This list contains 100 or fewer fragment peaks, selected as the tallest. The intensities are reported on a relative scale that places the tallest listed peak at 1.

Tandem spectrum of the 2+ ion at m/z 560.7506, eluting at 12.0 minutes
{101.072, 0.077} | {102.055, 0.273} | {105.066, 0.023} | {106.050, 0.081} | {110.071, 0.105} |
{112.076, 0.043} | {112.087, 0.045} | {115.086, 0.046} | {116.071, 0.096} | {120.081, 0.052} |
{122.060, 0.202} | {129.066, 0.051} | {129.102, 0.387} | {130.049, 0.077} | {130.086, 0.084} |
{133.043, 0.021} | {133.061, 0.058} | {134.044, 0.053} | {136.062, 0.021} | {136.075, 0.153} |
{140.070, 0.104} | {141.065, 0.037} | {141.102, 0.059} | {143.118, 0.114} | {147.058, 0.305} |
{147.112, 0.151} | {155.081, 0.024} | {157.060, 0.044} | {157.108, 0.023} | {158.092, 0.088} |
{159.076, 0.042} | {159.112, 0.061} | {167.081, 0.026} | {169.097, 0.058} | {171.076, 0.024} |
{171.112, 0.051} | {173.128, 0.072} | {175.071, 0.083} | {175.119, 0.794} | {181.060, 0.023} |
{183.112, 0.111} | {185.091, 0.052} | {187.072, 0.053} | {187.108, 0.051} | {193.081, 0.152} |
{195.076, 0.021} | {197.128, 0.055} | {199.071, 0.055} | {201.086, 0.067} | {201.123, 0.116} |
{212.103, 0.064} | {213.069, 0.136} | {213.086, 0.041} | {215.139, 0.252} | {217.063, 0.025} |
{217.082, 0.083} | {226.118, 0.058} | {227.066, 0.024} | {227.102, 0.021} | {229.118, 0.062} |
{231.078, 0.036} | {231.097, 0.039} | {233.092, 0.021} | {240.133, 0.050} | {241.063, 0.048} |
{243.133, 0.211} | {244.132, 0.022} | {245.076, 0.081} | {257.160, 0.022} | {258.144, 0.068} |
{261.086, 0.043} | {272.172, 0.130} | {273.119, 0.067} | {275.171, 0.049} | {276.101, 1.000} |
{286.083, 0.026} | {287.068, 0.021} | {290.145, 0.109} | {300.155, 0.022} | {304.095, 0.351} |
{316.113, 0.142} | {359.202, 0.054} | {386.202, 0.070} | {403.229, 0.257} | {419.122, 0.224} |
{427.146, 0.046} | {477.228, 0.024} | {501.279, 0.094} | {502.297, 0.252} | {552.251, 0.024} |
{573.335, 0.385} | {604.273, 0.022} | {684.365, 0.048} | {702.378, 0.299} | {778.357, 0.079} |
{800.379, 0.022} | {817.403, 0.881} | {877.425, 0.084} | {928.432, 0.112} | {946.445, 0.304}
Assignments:
  102.055 immonium E
  112.087 immonium R-17
  143.118 AV-28 internal
  147.058 a1
  157.108 y1-18
  158.092 y1-17
  171.112 AV internal
  175.119 y1
  201.086 EA internal
  201.123 LD-28 internal
  217.082 ED-28 internal
  227.066 ED-18 internal
  229.118 LD internal
  245.076 ED internal
  273.119 y2-17
  276.101 a2
  286.083 b2-18
  290.145 y2
  300.155 EAV internal
  304.095 b2
  316.113 DEA internal
  386.202 y3-17
  403.229 y3
  419.122 b3
  502.297 y4
  573.335 y5
  684.365 y6-18
  702.378 y6
  800.379 y7-17
  817.403 y7
  928.432 y8-18
  946.445 y8
Suggested sequence: [Carbamyl]-MEDEAVLDR
Estimated confidence: secure, 99%
Monoisotopic mass: 1119.4866 Da | Intensity explained: 58% | Backbone bonds with an ion: 8 of 8 | Protein: Electrogenic sodium bicarbonate cotransporter 1 (SLC4A4, Q9Y6R1) | Residues the ladder does not order: none

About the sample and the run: Sampled organism(s): Homo sapiens. Sample conditions: run type: fraction series; material: post-mortem brain tissue; clinical group: dementia; fraction: ERLIC fraction 14. Enzymatic digestion was performed using trypsin. Fragmentation: HCD.